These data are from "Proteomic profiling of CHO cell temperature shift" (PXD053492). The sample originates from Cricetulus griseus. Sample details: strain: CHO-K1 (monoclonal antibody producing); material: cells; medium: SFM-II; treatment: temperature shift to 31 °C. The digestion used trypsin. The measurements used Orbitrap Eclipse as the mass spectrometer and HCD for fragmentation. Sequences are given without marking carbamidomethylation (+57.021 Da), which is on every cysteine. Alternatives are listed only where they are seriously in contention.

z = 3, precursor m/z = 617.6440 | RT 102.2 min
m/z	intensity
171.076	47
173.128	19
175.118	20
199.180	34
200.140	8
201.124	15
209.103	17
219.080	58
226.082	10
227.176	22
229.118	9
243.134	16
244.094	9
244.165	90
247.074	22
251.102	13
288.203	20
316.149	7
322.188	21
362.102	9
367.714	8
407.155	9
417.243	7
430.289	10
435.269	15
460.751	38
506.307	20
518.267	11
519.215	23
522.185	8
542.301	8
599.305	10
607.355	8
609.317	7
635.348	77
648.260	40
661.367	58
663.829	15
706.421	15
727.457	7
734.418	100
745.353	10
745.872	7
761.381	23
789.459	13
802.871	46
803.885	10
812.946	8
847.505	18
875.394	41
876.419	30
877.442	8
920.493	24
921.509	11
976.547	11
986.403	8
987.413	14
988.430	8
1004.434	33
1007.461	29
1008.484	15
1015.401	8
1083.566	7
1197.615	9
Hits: {"AHLLAEVIENLECDPK": 0.99}
Calculated mass: 1849.9244 Da
Mass error: -7.7 ppm
Bond coverage: 11 of 15
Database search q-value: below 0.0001
Protein: m7GpppX diphosphatase (Dcps, G3HFJ1)
Order not fixed by the main ion series: A1-H2, N10-L11, C13-D14, P15-K16
What each peak is:
  209.103 b2
  244.165 y2
  322.188 b3
  367.714 b7++
  435.269 b4
  506.307 b5
  519.215 y4
  607.355 a6
  635.348 b6
  648.260 y5
  706.421 a7
  734.418 b7
  847.505 b8
  875.394 y7
  976.547 b9
  987.413 y8-NH3
  1004.434 y8